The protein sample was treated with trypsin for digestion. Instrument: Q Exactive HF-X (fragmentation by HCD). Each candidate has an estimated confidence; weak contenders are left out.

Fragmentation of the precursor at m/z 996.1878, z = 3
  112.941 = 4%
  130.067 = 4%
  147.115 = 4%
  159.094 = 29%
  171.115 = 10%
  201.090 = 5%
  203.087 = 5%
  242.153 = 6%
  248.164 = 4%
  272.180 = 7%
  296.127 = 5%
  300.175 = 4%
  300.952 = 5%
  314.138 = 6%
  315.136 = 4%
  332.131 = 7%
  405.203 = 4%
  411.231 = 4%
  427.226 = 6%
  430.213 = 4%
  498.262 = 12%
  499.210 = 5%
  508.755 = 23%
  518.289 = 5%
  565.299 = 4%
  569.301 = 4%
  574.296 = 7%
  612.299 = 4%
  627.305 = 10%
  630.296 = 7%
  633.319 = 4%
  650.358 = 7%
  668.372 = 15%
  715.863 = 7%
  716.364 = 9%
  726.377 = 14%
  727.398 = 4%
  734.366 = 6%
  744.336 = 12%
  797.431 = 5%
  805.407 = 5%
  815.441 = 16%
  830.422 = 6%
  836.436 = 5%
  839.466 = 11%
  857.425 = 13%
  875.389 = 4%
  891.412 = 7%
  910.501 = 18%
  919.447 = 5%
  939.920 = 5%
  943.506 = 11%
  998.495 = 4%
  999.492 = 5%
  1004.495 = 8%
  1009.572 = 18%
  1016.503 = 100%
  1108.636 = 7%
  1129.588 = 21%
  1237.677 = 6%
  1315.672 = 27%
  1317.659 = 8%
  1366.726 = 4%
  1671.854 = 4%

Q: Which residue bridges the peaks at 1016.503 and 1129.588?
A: Subtraction gives 113.085, which matches the residue mass of leucine or isoleucine (L/I) (113.084).

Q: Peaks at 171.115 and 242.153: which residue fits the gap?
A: Gap of 71.038 observed, consistent with residue mass 71.037 for alanine (A).

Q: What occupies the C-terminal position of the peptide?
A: Residue: lysine (K).

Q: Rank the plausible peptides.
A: VAAPDTIFPFGQAENIWLPNATDIEEK - 90%

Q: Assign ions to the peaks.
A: 130.067 is y2-17^2; 147.115 is y1; 159.094 is immonium W; 171.115 is b2; 201.090 is int(AE); 242.153 is b3; 272.180 is int(IW-28); 296.127 is int(PDT-18); 300.175 is int(IW); 314.138 is int(PDT); 315.136 is int(AEN); 405.203 is y3; 427.226 is int(PDTI); 430.213 is int(PFGQ); 508.755 is y9^2; 518.289 is y4; 565.299 is y10^2; 574.296 is int(PDTIF); 630.296 is int(PFGQAE); 633.319 is y5; 650.358 is b7-18; 668.372 is b7; 734.366 is y6; 797.431 is b8-18; 805.407 is y7; 815.441 is b8; 919.447 is y8; 998.495 is y9-18; 1016.503 is y9; 1129.588 is y10; 1671.854 is b16

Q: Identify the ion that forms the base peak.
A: Peak m/z 1016.503 -> y9: the last 9 residues (PNATDIEEK), charge 1+.

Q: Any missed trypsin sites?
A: It has none.